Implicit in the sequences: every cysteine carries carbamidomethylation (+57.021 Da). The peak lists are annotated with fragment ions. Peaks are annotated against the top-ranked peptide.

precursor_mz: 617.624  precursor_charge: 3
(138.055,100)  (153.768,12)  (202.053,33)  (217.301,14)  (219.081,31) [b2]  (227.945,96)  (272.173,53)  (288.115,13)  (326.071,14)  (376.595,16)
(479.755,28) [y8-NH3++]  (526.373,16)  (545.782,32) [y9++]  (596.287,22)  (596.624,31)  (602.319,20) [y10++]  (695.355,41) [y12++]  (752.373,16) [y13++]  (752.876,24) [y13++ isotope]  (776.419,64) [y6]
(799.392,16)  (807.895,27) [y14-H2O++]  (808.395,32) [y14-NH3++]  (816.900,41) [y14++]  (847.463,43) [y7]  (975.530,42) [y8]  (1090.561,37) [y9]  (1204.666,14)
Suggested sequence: AM(ox)ENGEIDQASEEKKR
How sure: almost certain
Chemical formula: C73H123N23O31S
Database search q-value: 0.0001
Protein's organism: Heterocephalus glaber
Precursor neutral mass: 1849.850 Da

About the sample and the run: Species listed for the study: Mus musculus and Heterocephalus glaber. Proteins were subjected to digestion with trypsin. Instrument: Orbitrap Exploris 480 (fragmentation by HCD).